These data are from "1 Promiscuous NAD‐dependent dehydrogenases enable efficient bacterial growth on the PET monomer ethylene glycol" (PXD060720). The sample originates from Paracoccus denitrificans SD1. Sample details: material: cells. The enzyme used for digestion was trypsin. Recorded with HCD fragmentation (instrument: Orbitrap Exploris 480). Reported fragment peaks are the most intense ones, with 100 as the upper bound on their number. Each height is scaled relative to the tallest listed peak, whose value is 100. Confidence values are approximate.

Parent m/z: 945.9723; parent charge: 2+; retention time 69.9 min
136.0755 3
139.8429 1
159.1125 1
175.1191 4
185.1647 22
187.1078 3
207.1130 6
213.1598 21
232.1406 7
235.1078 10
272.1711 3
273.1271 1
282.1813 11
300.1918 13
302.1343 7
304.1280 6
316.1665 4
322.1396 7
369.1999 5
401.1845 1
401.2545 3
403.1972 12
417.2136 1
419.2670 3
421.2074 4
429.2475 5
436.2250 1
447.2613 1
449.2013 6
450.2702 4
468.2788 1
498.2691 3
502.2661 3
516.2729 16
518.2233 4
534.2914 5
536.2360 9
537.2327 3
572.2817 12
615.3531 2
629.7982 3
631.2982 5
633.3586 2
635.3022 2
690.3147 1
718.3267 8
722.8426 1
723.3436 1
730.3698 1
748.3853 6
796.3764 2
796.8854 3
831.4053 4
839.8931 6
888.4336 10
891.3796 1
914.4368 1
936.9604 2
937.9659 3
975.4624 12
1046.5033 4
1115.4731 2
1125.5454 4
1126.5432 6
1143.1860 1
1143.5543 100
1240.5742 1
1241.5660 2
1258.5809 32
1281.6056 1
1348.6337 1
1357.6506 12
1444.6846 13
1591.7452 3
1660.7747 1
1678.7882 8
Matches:
1) IVSFSVDPASGLSDFHGR, probability 0.99
Elemental formula: C84H127N23O27
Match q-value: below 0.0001
Precursor neutral mass: 1889.930 Da
Stretches of unproven order: I1-V2
Peaks accounted for: 175.1191: y1, 232.1406: y2, 369.1999: y3, 516.2729: y4, 631.2982: y5, 718.3267: y6, 831.4053: y7, 888.4336: y8, 975.4624: y9, 1046.5033: y10, 1143.5543: y11, 572.2817: y11++, 1258.5809: y12, 629.7982: y12++, 1357.6506: y13, 1444.6846: y14, 722.8426: y14++, 1591.7452: y15, 796.3764: y15++, 1678.7882: y16, 839.8931: y16++, 213.1598: b2, 300.1918: b3, 447.2613: b4, 534.2914: b5, 633.3586: b6, 748.3853: b7, 1125.5454: y11-H2O, 1240.5742: y12-H2O, 1241.5660: y12-NH3, 1660.7747: y16-H2O, 282.1813: b3-H2O, 429.2475: b4-H2O, 615.3531: b6-H2O, 730.3698: b7-H2O, 185.1647: a2, 419.2670: a4, 936.9604: prec-H2O++, 159.1125: internal VS-CO, 187.1078: internal VS, 207.1130: internal SF-CO, 235.1078: internal SF, 302.1343: internal SVD, 304.1280: internal SFS-H2O, 322.1396: internal SFS, 421.2074: internal VSFS, 449.2013: internal FSVD, 723.3436: y14++ iso1, 796.8854: y15++ iso1